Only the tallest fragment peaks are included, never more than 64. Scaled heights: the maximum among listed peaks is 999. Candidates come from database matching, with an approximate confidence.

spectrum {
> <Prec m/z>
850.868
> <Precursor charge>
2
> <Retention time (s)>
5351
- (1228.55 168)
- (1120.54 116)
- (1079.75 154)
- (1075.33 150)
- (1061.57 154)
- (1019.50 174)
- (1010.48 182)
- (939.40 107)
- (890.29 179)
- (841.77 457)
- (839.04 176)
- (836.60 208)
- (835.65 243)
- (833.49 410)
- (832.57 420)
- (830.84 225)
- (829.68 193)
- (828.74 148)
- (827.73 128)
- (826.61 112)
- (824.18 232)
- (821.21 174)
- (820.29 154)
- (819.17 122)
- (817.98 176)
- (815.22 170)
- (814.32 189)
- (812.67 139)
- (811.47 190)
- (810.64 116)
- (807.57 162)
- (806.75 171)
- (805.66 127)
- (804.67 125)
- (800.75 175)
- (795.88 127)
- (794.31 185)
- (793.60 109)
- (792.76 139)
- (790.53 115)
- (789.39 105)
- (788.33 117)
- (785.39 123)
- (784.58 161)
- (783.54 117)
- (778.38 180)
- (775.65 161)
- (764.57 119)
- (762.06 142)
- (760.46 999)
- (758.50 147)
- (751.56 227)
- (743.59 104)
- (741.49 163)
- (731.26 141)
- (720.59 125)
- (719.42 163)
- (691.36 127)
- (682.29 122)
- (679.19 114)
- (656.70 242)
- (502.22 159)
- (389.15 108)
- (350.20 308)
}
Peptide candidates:
* NNLMAM(+15.99)AQETGDNLY | 0.75
* NNLM(+15.99)AMAQETGDNLY | 0.15
These differ only in where the modification sits.
Observed mass: 1699.721 Da
Peak annotations for the first candidate:
ion	m/z
y6	682.29
b6	691.36
y7	811.47
precursor-H2O²⁺	841.77
b8	890.29
y8	939.40
y9	1010.48
b9	1019.50
b10	1120.54
y11	1228.55

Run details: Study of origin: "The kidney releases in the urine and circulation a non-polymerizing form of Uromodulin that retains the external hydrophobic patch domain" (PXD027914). Sample from Homo sapiens. Conditions of this sample: method: Orbitrap Fusion Lumos, chymotrypsin digest, CID. enzyme=chymotrypsin. The fragmentation method was CID. Fragment tolerance: 0.5 m/z.